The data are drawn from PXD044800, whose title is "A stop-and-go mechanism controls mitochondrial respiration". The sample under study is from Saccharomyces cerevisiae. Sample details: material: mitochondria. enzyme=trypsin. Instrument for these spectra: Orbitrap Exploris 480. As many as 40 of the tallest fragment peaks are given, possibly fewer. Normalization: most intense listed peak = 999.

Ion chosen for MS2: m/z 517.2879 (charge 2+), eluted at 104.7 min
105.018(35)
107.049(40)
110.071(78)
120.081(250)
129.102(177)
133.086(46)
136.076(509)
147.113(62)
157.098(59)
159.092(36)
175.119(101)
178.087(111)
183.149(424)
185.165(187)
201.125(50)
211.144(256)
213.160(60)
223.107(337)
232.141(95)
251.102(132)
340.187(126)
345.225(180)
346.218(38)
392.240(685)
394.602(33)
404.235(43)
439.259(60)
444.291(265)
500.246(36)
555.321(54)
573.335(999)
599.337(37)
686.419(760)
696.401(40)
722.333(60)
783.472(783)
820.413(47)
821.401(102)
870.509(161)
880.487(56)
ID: YSPLEVLGR (high)
Mods: none | Mass error: +0.8 ppm | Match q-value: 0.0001 | Source protein: N-acyl-phosphatidylethanolamine-hydrolyzing phospholipase D, mitochondrial (FMP30, Q02883) | Protein positions: 107-115 | Species: Saccharomyces cerevisiae
Peak assignments: 175.119 (y1+); 232.141 (y2+); 345.225 (y3+); 444.291 (y4+); 573.335 (y5+); 686.419 (y6+); 783.472 (y7+); 392.240 (y7++); 870.509 (y8+); 251.102 (b2+); 555.321 (y5-H2O+); 223.107 (a2+); 183.149 (PL-CO internal); 185.165 (VL-CO internal); 211.144 (PL internal); 213.160 (VL internal); 340.187 (PLE internal); 439.259 (PLEV internal); 136.076 (imm(Y))